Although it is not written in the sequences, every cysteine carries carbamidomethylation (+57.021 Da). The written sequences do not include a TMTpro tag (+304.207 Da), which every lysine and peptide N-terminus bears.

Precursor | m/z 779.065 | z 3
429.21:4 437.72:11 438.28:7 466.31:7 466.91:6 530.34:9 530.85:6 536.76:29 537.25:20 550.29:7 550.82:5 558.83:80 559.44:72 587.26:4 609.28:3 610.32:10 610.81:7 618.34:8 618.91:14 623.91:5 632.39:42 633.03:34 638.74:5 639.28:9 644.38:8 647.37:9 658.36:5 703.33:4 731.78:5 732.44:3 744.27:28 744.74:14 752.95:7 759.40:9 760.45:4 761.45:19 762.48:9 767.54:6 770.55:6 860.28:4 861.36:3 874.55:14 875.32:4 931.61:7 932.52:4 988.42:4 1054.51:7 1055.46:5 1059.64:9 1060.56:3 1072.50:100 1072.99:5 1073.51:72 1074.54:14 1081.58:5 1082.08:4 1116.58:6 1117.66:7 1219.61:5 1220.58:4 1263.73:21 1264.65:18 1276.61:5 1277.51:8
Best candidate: TGAINLGQGFPDTDGPESVR
How sure: confident, 99%
Mods: only the fixed ones
Calculated monoisotopic mass: 2334.1776 Da
Explained intensity: 51%
Cleavages seen: 10 of 19
Neutral mass: 2334.173 Da
Order taken from the database: T1-I4, P11-T13, P16-R20
Assignments:
- y10+, 1072.50
- b9++, 558.83
- b10++, 632.39
- y10++, 536.76
- b10+, 1263.73
- b5+, 761.45
- b10+ iso1, 1264.65
- b6+, 874.55
- y11++, 610.32
- y12++, 639.28
- y7+, 759.40
- b8++, 530.34
- b5+ iso1, 762.48
- b8+, 1059.64
- b4+, 647.37
- y6+, 644.38
- y10-H2O+, 1054.51
- b7+, 931.61
- b9+, 1116.58
- y12+, 1276.61
- y11+, 1219.61
- y5+, 587.26
- y11+ iso1, 1220.58
- b7+ iso1, 932.52
- y7+ iso1, 760.45
- b8+ iso1, 1060.56

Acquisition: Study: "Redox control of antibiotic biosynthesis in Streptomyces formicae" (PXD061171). Sample species: Streptomyces formicae. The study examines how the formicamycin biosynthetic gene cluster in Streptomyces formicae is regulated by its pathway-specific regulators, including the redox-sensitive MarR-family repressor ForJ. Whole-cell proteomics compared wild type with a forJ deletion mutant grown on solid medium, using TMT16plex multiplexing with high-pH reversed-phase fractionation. The sample: material: whole-cell biomass; medium: SFM agar; time: 5 days growth. The protein sample was treated with trypsin for digestion. Spectra from Orbitrap Eclipse, fragmentation method CID. Fragments were measured at unit resolution, so match them within 0.5 m/z.